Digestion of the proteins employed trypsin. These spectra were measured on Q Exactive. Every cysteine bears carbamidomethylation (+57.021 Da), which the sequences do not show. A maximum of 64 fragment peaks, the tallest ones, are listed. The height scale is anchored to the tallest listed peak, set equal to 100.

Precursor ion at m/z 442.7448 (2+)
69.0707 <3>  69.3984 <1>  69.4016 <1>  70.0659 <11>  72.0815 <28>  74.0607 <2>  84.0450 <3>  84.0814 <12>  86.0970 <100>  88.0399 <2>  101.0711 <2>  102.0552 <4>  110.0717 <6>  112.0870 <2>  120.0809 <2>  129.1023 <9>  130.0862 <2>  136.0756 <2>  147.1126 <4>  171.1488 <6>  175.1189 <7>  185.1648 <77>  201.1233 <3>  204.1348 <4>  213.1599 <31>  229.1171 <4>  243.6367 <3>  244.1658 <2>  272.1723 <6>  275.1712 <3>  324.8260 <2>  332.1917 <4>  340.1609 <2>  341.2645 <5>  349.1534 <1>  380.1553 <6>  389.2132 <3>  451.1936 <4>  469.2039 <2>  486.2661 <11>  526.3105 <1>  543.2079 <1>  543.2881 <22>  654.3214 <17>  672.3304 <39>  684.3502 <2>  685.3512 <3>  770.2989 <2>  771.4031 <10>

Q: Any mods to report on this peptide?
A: The answer is no.

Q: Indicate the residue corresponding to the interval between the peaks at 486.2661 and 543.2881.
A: It works out to 57.0220, which fits glycine (G) (residue mass 57.0215).

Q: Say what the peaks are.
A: Imm-P = 70.07; Imm-V = 72.08; Imm-E-H2O = 84.05; Imm-K-NH3 = 84.08; Imm-L/I = 86.10; Imm-E = 102.06; y1-H2O = 129.10; y1-NH3 = 130.09; y1 = 147.11; a2 = 185.16; internal VE-CO = 201.12; y2 = 204.13; b2 = 213.16; internal VE = 229.12; y6 2+ = 243.64; y3 = 275.17; y4 = 332.19; internal PGGAG = 340.16; y5 = 389.21; y6 = 486.27; y7 = 543.29; y8-H2O = 654.32; y8 = 672.33; y9 = 771.40

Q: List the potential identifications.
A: IVEGPGGAGK
Assignment confidence: 99%
Runners-up: none

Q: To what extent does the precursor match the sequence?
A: -1.5 ppm, based on a calculated m/z of 442.7454.

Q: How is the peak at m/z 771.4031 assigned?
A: m/z 771.4031 is y9: the last 9 residues (VEGPGGAGK), charge 1+.

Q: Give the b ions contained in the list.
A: b2.